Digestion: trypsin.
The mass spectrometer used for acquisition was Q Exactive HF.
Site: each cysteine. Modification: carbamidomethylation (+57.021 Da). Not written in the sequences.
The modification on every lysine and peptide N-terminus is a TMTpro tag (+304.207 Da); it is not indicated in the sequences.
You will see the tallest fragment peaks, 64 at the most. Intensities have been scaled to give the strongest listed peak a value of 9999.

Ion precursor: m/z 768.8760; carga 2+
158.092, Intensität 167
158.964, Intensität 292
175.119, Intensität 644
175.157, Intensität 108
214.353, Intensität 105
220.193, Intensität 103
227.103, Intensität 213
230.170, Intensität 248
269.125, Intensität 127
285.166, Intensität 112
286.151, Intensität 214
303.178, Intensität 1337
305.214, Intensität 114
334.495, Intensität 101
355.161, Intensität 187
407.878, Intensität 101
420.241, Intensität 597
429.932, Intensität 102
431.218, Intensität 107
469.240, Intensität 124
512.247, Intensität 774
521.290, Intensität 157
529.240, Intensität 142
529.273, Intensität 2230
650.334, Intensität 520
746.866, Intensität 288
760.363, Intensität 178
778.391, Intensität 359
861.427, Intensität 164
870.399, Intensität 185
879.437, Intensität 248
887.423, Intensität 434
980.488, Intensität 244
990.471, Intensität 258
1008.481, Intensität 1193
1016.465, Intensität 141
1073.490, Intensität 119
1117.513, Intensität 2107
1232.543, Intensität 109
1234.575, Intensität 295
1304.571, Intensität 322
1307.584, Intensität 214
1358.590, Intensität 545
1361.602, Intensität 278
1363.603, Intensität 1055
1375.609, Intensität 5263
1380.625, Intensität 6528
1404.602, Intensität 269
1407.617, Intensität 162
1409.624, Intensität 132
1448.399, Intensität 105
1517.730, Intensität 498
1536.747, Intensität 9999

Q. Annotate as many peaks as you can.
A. 158.092 -> y1-NH3, 175.119 -> y1, 285.166 -> y2-H2O, 286.151 -> y2-NH3, 303.178 -> y2, 305.214 -> tag ion, 355.161 -> internal PEQ, 420.241 -> b1, 512.247 -> y4-NH3, 521.290 -> b2, 529.273 -> y4, 650.334 -> b3, 760.363 -> precursor-NH3^2, 778.391 -> b4, 861.427 -> b5-H2O, 870.399 -> y7-NH3, 879.437 -> b5, 887.423 -> y7, 980.488 -> a6, 990.471 -> b6-H2O, 1008.481 -> b6, 1016.465 -> y8, 1117.513 -> y9, 1234.575 -> b8, 1536.747 -> precursor

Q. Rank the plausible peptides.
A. DTEQTEPEQR, almost certain

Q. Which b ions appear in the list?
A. b1, b2, b3, b4, b5, b6 and b8.